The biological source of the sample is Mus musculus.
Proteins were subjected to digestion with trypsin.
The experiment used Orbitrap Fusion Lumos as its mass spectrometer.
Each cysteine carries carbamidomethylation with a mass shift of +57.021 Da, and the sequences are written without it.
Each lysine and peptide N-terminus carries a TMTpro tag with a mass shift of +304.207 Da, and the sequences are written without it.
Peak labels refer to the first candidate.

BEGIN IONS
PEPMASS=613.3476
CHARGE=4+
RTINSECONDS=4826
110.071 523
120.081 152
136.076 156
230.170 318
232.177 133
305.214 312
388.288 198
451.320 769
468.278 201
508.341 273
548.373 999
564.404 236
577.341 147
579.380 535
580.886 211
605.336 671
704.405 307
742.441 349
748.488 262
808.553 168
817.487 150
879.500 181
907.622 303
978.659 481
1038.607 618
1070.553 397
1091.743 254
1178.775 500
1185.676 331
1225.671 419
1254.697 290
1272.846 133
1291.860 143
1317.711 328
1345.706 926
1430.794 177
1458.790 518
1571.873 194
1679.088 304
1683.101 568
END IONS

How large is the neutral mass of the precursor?
By the relation M = (m/z − 1.00728) × 4, M is 2449.361 Da.

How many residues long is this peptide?
Length: 13 residues.

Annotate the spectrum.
{"imm. H": 110.071, "imm. F": 120.081, "imm. Y": 136.076, "intact tag": 305.214, "y1": 451.320, "y2": 508.341, "y3": 579.380, "y4": 742.441, "y5": 879.500, "b4": 1038.607, "b5": 1185.676, "a6": 1317.711, "b6": 1345.706, "a7": 1430.794, "b7": 1458.790, "b8": 1571.873}

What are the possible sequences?
DKADFCIIHYAGK (prob. 99%)
Likely interfering peptide: KAVAISLPK/3 at m/z 613.75, with y2 548.373, y4 748.488, b2 808.553, b3 907.622, b4 978.659, b5 1091.743, b6 1178.775, b7 1291.860